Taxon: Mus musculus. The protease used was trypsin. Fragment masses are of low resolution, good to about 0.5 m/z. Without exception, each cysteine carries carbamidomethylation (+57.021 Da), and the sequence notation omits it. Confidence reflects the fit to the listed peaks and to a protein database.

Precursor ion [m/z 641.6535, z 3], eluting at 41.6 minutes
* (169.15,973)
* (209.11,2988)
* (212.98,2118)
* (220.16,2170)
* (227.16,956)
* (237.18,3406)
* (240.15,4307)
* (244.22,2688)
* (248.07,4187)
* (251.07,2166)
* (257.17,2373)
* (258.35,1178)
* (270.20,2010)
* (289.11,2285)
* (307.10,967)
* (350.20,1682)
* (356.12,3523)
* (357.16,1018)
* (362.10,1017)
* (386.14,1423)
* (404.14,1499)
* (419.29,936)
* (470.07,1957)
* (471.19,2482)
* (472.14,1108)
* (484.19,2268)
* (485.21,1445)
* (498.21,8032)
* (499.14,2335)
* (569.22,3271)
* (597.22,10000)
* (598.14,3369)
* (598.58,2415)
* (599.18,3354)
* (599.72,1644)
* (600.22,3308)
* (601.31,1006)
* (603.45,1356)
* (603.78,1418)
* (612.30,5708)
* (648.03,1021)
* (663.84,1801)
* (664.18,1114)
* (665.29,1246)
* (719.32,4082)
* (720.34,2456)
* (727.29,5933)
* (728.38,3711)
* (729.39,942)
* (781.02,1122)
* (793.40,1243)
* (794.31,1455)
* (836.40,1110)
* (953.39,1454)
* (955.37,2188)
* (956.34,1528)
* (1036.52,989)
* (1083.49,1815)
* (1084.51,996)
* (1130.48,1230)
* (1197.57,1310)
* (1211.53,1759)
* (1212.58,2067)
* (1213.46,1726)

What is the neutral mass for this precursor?
In daltons, 1921.939, from (m/z − 1.00728) × 3.

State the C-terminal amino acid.
P, proline.

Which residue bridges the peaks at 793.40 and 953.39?
The gap is 159.99, which matches cysteine (C) with carbamidomethylation, residue mass 160.03.

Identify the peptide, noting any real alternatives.
SCLHVPVCKDPEEKKP
Confidence: high, 99%

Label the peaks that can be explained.
220.16 [a2+], 227.16 [y2-NH3+], 244.22 [y2+], 248.07 [b2+], 484.19 [y4-NH3+], 498.21 [b4+], 499.14 [b4+ M+1], 597.22 [b5+], 598.14 [b5+ M+1], 603.45 [b15+++], 663.84 [y11++], 727.29 [y6+], 793.40 [b7+], 953.39 [b8+], 1130.48 [y9+]

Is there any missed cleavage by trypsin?
2, on the C-terminal side of K9 and K14.

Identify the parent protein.
Properdin (Cfp, P11680), residues 449 to 464.